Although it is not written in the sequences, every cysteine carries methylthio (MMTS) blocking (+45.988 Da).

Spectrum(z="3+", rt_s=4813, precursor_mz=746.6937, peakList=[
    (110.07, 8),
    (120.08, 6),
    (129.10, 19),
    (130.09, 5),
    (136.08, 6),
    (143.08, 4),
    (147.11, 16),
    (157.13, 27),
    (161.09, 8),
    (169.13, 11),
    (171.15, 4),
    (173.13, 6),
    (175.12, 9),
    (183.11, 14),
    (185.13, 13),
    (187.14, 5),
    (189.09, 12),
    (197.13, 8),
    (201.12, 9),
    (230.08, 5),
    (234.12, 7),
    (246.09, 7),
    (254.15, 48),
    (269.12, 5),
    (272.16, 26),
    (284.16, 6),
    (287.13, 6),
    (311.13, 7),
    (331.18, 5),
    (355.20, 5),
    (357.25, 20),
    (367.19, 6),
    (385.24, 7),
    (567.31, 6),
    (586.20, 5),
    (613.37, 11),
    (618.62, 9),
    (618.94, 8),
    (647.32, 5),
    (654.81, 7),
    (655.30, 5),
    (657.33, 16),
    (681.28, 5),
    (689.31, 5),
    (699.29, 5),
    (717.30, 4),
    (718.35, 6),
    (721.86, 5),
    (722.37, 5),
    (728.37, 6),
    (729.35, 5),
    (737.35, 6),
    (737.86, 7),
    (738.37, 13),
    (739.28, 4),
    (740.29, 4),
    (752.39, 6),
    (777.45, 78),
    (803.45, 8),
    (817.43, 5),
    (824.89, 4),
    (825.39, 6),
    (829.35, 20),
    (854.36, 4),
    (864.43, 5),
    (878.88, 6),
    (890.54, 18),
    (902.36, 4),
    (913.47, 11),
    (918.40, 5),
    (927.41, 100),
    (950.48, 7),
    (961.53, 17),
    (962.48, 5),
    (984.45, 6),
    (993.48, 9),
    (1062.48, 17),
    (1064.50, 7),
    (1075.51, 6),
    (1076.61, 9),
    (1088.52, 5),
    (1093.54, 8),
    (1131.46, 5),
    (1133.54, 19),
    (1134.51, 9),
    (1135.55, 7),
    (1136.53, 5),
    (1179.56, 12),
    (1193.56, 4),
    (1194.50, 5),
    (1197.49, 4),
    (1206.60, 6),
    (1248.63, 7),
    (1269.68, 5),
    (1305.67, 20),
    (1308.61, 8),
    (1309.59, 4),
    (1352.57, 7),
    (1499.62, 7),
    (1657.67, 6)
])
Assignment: LSAIPVSAFCDSESKPHFEK - 0.99
Calculated mass: 2237.0497 Da | Matched intensity: 35% | Bond coverage: 9 of 19 | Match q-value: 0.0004 | Neutral mass: 2237.059 Da | Order not shown by the fragments: L1-S2, S7-A8, C10-K15, P16-E19
Peak assignments: 147.11 y1, 657.33 y5, 1352.57 y11, 1499.62 y12, 829.35 y14 2+, 878.88 y15 2+, 927.41 y16 2+, 201.12 b2, 272.16 b3, 385.24 b4, 129.10 y1-H2O, 130.09 y1-NH3, 918.40 y16-H2O 2+, 183.11 b2-H2O, 254.15 b3-H2O, 173.13 a2, 357.25 a4, 284.16 PVS internal, 355.20 PVSA internal, 110.07 immonium H, 120.08 immonium F
Further peaks fit a co-eluting peptide: STGDGDALPLSLGYK (2+, m/z 747.38): 189.09 b2, 367.19 y3, 567.31 y5, 717.30 b8, 777.45 y7, 890.54 y8, 1305.67 y13

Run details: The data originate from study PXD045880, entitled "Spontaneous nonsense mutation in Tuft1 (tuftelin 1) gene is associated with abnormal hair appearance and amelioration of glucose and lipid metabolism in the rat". In terms of species, the sample is from Rattus norvegicus. Sample conditions: strain: BXH6 recombinant inbred; material: liver; genotype: Tuft1 nonsense mutant. The protein sample was treated with trypsin for digestion. Tandem mass spectra were obtained on Orbitrap Exploris 480 by means of HCD fragmentation.